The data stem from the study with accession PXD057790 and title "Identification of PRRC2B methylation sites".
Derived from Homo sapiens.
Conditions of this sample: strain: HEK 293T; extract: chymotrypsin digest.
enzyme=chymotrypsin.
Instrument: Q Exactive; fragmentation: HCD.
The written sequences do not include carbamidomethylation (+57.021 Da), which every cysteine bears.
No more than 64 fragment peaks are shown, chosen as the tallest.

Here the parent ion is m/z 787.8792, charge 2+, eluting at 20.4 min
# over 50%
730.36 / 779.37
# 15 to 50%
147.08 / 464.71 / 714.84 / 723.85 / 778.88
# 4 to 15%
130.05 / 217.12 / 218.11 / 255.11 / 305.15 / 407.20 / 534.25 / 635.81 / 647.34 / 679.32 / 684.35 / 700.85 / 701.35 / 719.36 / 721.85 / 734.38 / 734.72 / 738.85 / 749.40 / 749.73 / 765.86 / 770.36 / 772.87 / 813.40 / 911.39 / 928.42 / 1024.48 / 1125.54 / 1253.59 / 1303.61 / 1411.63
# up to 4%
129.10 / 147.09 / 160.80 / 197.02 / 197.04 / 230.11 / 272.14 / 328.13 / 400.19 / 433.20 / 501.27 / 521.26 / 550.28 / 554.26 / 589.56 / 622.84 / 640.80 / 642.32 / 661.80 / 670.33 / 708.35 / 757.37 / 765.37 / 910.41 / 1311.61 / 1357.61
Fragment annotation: 779.37 precursor-NH3++, 730.36 y_12++, 464.71 b_7++, 778.88 precursor-H2O++, 714.84 b_12++, 147.08 y_1, 928.42 b_7, 635.81 b_10++, 679.32 b_11++, 218.11 y_2, 721.85 y_12-NH3++, 1024.48 b_8-NH3, 647.34 y_6, 305.15 y_3, 911.39 b_7-NH3, 1253.59 b_10-NH3, 1125.54 b_9-NH3, 407.20 b_6++, 130.05 y_1-NH3, 1303.61 y_11, 684.35 b_5, 813.40 b_6, 534.25 y_5, 255.11 b_2-NH3, 230.11 int TQ, 910.41 b_7-H2O, 433.20 y_4, 670.33 b_11-H2O++, 521.26 b_8++, 272.14 b_2, 400.19 b_3
Best match: DRQQREDITQSAQ - 99%
Modified residues: none; Formula: C61H103N23O26; Precursor error: -0.4 ppm; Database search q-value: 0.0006; Observed mass: 1573.744 Da; Residues the ladder does not order: Q4-R5